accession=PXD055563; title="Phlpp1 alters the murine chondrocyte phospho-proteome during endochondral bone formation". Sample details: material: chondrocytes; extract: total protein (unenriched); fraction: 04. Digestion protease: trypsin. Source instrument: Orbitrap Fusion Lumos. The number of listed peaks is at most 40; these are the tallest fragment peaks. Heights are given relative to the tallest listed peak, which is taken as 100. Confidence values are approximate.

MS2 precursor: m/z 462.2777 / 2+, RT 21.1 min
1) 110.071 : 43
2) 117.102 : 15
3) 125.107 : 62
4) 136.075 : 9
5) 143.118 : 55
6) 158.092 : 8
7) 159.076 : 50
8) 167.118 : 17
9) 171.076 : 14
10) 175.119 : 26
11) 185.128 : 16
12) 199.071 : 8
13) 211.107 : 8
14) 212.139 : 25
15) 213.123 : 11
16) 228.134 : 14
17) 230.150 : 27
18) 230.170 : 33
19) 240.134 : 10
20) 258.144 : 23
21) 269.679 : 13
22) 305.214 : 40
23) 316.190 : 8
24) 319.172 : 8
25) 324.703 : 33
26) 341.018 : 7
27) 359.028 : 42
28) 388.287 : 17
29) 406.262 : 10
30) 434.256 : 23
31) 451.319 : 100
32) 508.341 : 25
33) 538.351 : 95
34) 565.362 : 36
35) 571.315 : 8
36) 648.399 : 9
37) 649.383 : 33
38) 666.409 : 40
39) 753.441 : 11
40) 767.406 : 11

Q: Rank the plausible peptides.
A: {"SAVTGGK(+304.21)": "secure, 98%"}

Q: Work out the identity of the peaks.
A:
b2	159.076
a3	230.150
b3-H2O	240.134
b3	258.144
tag ion	305.214
y4-H2O^2+	324.703
y1	451.319
y2	508.341
y3	565.362
y4-H2O	648.399
y4-NH3	649.383
y4	666.409

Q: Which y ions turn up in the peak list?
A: y1, y2, y3 and y4.

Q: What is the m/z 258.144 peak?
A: m/z 258.144 is labelled b3, which refers to the first 3 residues (SAV), charge 1+.

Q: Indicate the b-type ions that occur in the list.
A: b2 and b3.

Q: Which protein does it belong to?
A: Zinc finger CCCH-type antiviral protein 1 (Zc3hav1, Q3UPF5), residues 498 to 504.